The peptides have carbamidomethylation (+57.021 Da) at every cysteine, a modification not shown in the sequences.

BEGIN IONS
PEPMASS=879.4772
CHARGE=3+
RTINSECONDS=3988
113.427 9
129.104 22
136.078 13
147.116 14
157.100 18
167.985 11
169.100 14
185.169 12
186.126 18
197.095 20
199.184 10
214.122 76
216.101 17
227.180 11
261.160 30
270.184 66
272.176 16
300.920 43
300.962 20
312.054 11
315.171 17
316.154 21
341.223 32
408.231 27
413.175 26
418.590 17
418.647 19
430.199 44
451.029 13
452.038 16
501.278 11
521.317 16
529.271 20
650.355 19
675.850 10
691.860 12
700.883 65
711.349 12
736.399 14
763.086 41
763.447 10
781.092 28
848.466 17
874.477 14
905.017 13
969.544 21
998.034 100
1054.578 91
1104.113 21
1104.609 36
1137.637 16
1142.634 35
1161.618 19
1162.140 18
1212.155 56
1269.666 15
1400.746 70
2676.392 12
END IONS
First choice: VNTDVLGELTEAEKVQFLELFNK (confidence 99%)
Modifications: none; Molecular formula: C119H190N28O39; Monoisotopic mass: 2635.3745 Da; Precursor mass error: +13.4 ppm; Share of listed intensity explained: 57%; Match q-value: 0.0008; Protein match: MarR family transcriptional regulator (BTBSAS_100013, A0A1D2L726); Position in protein: 111-133; Taxon: Brochothrix thermosphacta
Explained peaks: 129.104 -> y1-H2O, 147.116 -> y1, 186.126 -> a2, 197.095 -> b2-NH3, 214.122 -> b2, 216.101 -> int(NT), 261.160 -> y2, 270.184 -> int(VLG), 315.171 -> b3, 316.154 -> int(TDV), 408.231 -> y3, 413.175 -> b4-NH3, 430.199 -> b4, 521.317 -> y4, 529.271 -> b5, 650.355 -> y5, 763.447 -> y6, 848.466 -> y14^2, 905.017 -> y15^2, 969.544 -> y16^2, 998.034 -> y17^2, 1054.578 -> y18^2, 1104.113 -> y19^2, 1104.609 -> y19^2 iso1, 1137.637 -> y9, 1161.618 -> y20^2, 1212.155 -> y21^2

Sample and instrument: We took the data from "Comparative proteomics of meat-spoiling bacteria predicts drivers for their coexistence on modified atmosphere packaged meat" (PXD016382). Conditions of this sample: material: bacterial cells; medium: meat simulation medium; time: exponential growth phase. The enzyme used for digestion was trypsin. Instrument = Q Exactive HF-X; fragmentation = HCD.